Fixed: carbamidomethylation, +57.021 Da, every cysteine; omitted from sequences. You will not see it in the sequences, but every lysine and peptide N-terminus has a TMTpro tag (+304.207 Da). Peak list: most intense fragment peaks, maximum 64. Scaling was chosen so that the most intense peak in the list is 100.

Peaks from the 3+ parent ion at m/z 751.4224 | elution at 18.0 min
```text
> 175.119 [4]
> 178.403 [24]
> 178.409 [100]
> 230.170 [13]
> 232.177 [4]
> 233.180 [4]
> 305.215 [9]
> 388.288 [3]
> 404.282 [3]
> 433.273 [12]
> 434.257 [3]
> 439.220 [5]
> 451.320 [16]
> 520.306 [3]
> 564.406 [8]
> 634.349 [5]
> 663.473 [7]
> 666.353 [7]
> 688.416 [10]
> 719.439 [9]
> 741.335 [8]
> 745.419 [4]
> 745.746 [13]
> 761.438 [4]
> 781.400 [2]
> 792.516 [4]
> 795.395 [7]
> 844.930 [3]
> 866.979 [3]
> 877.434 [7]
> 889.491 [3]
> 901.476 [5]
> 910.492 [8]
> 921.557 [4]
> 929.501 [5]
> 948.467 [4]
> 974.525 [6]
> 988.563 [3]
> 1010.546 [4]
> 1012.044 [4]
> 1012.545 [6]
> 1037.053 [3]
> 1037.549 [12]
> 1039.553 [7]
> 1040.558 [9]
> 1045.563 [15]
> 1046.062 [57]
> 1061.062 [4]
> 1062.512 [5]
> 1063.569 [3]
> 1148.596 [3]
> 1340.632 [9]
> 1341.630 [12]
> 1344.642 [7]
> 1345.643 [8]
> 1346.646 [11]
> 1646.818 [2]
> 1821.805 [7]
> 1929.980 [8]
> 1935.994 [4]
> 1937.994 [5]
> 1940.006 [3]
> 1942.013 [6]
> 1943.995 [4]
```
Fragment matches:
451.320	y1 +K
564.406	y2 +L
663.473	y3 +V
792.516	y4 +E
921.557	y5 +E
688.416	y9(2+)
866.979	y12(2+) +NNE
910.492	y13(2+) +S
433.273	b1 +Q
520.306	b2 +S
634.349	b3 +N
877.434	b5 +NE
948.467	b6 +A
1062.512	b7 +N
666.353	b9(2+) +LR
795.395	b11(2+) +EE
844.930	b12(2+) +V
901.476	b13(2+) +L
745.419	parent-H2O(3+)
745.746	parent-NH3(3+)
305.215	cleaved tag
Peptide: QSNNEANLREEVLK
How sure: very strong, 99%
Intensity explained: 26%; Backbone bonds with an ion: 11 of 13; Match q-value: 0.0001; Source protein: Programmed cell death 6-interacting protein (PDCD6IP, Q8WUM4); Taxon: Homo sapiens; Stretches of unproven order: N4-E5, L8-R9

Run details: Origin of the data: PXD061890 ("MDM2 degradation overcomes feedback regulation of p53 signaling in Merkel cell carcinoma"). Sample organism: Homo sapiens. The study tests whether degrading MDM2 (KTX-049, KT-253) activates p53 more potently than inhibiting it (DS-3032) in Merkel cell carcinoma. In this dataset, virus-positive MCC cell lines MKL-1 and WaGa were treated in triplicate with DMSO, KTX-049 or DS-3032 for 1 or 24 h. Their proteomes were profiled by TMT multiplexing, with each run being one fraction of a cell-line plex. Cells lysed in 8 M urea/EPPS, reduced (TCEP), alkylated (iodoacetamide), methanol-chloroform precipitated, trypsin digested, TMT labelled and fractionated; analysed on Orbitrap Fusion Lumos. Cleaved with trypsin. MS instrument: Orbitrap Fusion Lumos | fragmentation: HCD.